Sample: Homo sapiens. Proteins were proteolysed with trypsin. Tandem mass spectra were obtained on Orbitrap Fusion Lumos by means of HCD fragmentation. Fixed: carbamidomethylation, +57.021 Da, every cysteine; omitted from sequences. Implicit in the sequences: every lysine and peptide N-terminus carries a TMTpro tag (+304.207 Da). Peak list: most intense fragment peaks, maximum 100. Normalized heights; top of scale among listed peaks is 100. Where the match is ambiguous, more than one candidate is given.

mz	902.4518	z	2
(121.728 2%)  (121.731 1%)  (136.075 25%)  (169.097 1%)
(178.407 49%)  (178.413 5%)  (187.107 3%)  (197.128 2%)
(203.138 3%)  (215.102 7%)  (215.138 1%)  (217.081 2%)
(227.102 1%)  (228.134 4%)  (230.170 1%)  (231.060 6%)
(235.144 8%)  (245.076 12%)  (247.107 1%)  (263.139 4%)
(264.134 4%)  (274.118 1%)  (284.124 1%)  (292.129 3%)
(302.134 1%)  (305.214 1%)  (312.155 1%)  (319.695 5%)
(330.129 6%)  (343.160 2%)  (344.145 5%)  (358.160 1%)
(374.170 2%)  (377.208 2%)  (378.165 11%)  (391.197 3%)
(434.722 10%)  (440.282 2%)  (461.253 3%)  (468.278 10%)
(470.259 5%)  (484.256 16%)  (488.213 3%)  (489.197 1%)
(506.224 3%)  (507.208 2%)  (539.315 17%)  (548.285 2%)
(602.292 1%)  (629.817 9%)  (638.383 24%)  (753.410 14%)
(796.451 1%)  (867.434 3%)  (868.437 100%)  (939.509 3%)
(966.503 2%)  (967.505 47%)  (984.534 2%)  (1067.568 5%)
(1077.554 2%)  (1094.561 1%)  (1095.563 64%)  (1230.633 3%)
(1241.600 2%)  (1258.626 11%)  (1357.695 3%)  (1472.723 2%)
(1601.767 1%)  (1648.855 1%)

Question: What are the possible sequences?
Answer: YAVDDVQYVDEIA [0.99]

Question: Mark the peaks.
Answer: 868.437 = b5; 1095.563 = b7; 967.505 = b6; 136.075 = imm(Y); 638.383 = b3; 539.315 = b2; 753.410 = b4; 245.076 = int DE; 1258.626 = b8; 378.165 = int YVD; 468.278 = b1; 235.144 = int YV-CO; 215.102 = int VD; 330.129 = int VDD; 231.060 = int DD; 1067.568 = a7; 344.145 = int VDE; 228.134 = int VQ; 263.139 = int YV; 264.134 = int QY-CO; 292.129 = int QY; 506.224 = int DVQY; 187.107 = int VD-CO; 939.509 = a6; 1230.633 = a8; 391.197 = int VQY; 203.138 = y2; 1357.695 = b9; 1472.723 = b10; 1241.600 = b8-NH3; 217.081 = int DE-CO; 1077.554 = b7-H2O; 440.282 = a1; 343.160 = int DVQ; 507.208 = int YVDE; 358.160 = int DEI; 1601.767 = b11; 305.214 = intact tag

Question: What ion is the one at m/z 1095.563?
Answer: m/z 1095.563, ion b7, the first 7 residues (YAVDDVQ), charge 1+.

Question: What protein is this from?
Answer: Xaa-Pro dipeptidase (PEPD, P12955), residues 121 to 133.